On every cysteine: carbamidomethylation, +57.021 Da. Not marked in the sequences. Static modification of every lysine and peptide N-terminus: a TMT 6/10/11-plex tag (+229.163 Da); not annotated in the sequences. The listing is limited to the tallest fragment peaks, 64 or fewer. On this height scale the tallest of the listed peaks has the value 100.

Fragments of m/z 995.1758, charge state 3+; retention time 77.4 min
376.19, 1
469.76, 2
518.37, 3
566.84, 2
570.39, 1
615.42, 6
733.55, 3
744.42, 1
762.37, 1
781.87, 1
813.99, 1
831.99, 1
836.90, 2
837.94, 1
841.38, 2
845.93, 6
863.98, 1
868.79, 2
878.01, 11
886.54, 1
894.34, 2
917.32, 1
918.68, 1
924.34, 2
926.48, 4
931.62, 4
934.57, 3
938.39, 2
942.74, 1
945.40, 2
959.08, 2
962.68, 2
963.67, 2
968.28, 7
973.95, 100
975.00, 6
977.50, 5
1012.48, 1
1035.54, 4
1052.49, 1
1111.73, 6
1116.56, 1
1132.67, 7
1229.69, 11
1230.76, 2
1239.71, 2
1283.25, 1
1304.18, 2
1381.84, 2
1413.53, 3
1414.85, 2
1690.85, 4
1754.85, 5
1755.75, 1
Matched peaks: 1035.54 y9; 518.37 y9²⁺; 1132.67 y10 +P; 1229.69 y11 +P; 615.42 y11²⁺; 934.57 y17²⁺; 762.37 b4; 1116.56 b7 +PTR; 1754.85 b13; 878.01 b13²⁺; 926.48 b14²⁺ +P; 1230.76 y11 M+1; 1755.75 b13 M+1
What it could be: {"M(ox)EQQPTRPPQTSQPPPPPPPMPFR": 0.99}
Modified residues: oxidation on M1
Precursor mass error: +0.3 ppm
Matched intensity: 24%
Bonds covered: 5 of 23
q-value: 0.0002
Protein: ELL-associated factor 1 (EAF1, Q96JC9)
Position in protein: 123-146
Order not shown by the fragments: M1-Q4, P5-R7, P8-Q13, P16-R24

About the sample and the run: The biological source of the sample is Homo sapiens. Sample conditions: run type: fraction series; strain: Jurkat; material: cells; health: T-cell acute lymphoblastic leukemia cell line; time: 4 hours; tmt channels: vehicle (DMSO) x3, ALV1 1 µM, ALV2 1 µM; fraction: 9. For digestion, trypsin was used. MS instrument: Orbitrap Fusion Lumos | fragmentation: CID. Fragment m/z values are accurate only to about 0.5.